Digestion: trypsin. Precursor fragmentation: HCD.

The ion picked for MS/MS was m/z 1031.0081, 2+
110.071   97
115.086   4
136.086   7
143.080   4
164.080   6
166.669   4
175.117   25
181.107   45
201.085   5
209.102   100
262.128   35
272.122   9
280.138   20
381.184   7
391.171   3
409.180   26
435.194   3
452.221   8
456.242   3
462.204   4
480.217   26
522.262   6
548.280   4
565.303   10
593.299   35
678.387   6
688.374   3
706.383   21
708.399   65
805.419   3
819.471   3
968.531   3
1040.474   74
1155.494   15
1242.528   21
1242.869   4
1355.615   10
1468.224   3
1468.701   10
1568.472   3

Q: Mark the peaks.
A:
mz,ion
175.12,y1
708.40,y6
1040.47,y9
1155.49,y10
1242.53,y11
1355.62,y12
1468.70,y13
209.10,b2
280.14,b3
409.18,b4
480.22,b5
593.30,b6
706.38,b7
819.47,b8
805.42,y7-18
262.13,b3-18
391.17,b4-18
462.20,b5-18
688.37,b7-18
181.11,a2
381.18,a4
452.22,a5
565.30,a6
678.39,a7
115.09,int. AA-28
143.08,int. AA
201.09,int. AE
272.12,int. AAE
110.07,Imm-H

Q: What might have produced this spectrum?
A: {"HAAEALLLSN(deam)GC(cam)DGSYLLR": 0.99}

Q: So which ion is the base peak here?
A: That peak, m/z 209.102, is b2: the first 2 residues (HA), charge 1+.

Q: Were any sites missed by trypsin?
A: None.